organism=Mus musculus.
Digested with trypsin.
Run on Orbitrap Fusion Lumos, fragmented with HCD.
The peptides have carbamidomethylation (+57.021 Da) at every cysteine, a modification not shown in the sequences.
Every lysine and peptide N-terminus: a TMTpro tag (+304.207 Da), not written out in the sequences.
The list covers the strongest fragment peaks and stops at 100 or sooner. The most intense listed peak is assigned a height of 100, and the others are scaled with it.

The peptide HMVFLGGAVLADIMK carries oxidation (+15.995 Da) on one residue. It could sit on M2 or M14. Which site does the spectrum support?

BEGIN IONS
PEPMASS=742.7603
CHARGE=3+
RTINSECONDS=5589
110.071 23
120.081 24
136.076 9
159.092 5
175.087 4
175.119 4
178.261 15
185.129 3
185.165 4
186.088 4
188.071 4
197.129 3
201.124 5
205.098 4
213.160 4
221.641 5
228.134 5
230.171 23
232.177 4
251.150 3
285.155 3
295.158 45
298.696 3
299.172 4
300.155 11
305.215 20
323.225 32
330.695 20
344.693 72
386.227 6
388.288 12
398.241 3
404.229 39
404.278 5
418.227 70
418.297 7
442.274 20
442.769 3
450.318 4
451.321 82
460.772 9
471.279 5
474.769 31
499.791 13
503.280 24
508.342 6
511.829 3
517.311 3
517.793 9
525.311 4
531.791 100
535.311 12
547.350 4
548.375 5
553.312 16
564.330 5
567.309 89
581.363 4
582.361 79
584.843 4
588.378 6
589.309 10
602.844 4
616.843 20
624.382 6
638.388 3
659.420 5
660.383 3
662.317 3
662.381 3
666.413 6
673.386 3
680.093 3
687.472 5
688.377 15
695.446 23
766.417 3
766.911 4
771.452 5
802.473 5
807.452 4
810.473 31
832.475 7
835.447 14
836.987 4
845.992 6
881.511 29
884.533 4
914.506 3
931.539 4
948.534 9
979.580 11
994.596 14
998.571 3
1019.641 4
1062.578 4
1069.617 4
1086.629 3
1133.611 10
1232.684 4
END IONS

The site turns out to be M2: HM[Oxidation]VFLGGAVLADIMK. Modification at M2 explains b7 2+ at 531.791, b8 2+ at 567.309 and y2 at 582.361; modification at M14 does not.

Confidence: firm, 99%
Labelled peaks:
531.791  b7 2+
567.309  b8 2+
451.321  y1
582.361  y2
344.693  b3 2+
418.227  b4 2+
295.158  b2 2+
474.769  b5 2+
810.473  y4
881.511  y5
120.081  imm F
503.280  b6 2+
110.071  imm H
695.446  y3
442.274  b1
305.215  intact tag
616.843  b9 2+
688.377  b3
835.447  b4
994.596  y6
300.155  internal LAD
1133.611  b8
589.309  b2
948.534  b5
624.382  b3-CH4SO
771.452  b4-CH4SO
228.134  internal LGG
221.641  b1 2+
1062.578  b7
213.160  internal VL
884.533  b5-CH4SO
1069.617  b8-CH4SO
1232.684  b9
299.172  internal LGGA
186.088  internal GGA
525.311  b2-CH4SO
807.452  a4
185.165  internal VL-CO
998.571  b7-CH4SO
673.386  b10 2+
766.417  b12 2+
285.155  internal GGAV
660.383  a3
185.129  internal LA